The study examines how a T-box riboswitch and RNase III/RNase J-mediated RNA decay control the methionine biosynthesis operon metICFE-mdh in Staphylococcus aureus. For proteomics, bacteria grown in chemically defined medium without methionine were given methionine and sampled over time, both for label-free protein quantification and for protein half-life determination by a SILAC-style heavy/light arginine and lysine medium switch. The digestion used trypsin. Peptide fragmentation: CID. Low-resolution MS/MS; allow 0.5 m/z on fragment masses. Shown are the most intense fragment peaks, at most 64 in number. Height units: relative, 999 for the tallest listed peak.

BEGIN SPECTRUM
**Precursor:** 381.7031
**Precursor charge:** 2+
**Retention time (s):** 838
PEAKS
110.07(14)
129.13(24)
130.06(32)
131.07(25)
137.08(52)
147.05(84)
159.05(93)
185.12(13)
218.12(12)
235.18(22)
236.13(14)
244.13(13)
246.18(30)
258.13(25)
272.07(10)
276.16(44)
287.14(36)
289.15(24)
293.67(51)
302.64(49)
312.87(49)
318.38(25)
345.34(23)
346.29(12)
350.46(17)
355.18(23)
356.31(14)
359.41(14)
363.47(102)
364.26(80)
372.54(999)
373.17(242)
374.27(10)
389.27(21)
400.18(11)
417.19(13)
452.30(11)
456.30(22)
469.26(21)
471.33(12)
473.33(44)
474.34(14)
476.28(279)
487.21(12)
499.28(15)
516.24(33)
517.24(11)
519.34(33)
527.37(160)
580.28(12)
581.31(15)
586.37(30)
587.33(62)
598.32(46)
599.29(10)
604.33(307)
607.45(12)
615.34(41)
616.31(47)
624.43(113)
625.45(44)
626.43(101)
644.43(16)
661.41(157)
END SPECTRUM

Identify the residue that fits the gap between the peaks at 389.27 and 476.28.
Observed 87.01, residue mass 87.03, matched to serine (S).

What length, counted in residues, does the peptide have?
Residue count: 7.

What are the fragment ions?
147.05: y1, 276.16: y2, 389.27: y3, 476.28: y4, 604.33: y5, 302.64: y5 2+, 661.41: y6, 159.05: b2, 287.14: b3, 616.31: b6, 129.13: y1-H2O, 130.06: y1-NH3, 258.13: y2-H2O, 586.37: y5-H2O, 587.33: y5-NH3, 469.26: b5-H2O, 598.32: b6-H2O, 372.54: precursor-H2O 2+

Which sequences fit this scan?
TGQSIEK
Estimated confidence: very high

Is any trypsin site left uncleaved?
No site was missed.

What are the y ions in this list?
y1, y2, y3, y4, y5 and y6.

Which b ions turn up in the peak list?
b2, b3 and b6.